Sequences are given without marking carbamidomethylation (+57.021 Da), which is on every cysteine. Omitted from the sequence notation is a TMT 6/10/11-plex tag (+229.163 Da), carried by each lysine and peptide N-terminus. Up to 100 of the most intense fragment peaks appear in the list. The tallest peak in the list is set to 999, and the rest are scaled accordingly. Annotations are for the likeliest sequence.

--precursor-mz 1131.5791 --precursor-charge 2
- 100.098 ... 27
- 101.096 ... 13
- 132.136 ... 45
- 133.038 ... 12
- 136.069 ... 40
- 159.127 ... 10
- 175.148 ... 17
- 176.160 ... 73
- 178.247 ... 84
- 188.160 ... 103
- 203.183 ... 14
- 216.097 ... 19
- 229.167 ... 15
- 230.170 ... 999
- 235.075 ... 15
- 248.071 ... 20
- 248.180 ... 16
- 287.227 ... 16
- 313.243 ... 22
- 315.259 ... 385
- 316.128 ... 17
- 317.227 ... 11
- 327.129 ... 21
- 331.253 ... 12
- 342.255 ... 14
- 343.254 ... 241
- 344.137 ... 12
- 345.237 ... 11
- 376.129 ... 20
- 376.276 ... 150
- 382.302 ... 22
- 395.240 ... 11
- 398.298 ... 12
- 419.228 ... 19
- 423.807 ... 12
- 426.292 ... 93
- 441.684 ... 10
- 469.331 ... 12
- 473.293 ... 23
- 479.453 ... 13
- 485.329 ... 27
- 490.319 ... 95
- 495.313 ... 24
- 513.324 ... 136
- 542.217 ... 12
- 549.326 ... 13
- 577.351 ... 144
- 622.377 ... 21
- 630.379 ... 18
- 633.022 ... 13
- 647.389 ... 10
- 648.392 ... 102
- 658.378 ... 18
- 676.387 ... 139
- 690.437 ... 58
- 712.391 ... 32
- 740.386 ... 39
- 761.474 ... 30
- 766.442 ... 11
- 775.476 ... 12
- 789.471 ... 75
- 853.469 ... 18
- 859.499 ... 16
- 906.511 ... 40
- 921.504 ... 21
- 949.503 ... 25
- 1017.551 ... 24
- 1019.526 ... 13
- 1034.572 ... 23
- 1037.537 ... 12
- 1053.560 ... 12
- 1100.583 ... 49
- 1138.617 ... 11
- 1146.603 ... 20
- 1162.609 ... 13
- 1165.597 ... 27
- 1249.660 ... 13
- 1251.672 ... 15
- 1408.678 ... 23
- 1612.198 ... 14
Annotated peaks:
m/z 230.170: cleaved tag
m/z 315.259: a_1
m/z 343.254: b_1
m/z 376.129: int CSQ
m/z 376.276: y_1
m/z 426.292: b_2-CH4SO
m/z 473.293: y_2-NH3
m/z 490.319: y_2
m/z 513.324: b_3-CH4SO
m/z 549.326: a_3
m/z 577.351: y_3
m/z 676.387: b_4-CH4SO
m/z 690.437: y_4
m/z 712.391: a_4
m/z 740.386: b_4
m/z 789.471: b_5-CH4SO
m/z 853.469: b_5
m/z 906.511: y_6
m/z 949.503: b_6-CH4SO
m/z 1017.551: y_7-NH3
m/z 1034.572: y_7
m/z 1249.660: y_9
Assignment: IM[Oxidation]SYICSQQDTLSNK
Confidence in the match: 0.99
PTMs: oxidation on M2
Bonds covered: 10 of 14
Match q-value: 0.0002
From protein: Alpha-fetoprotein (AFP, P02771)
Protein positions: 284-298
Taxon: Homo sapiens

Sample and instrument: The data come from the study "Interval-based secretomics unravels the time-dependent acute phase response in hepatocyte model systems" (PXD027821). Sample from Homo sapiens. The study measures time-resolved protein secretion of the hepatocyte cell lines HepG2 and HepaRG after acute-phase stimulation with IL1b or IL6, using short serum-free collection windows over several days. It also tests ADAM and matrix metalloprotease inhibitors, such as TAPI-0, for their effect on cell surface shedding. Samples were multiplexed with TMT labels. Sample conditions: material: secretome (cell culture supernatant). The peptides result from digestion with trypsin. Measurements were performed with Q Exactive as the instrument.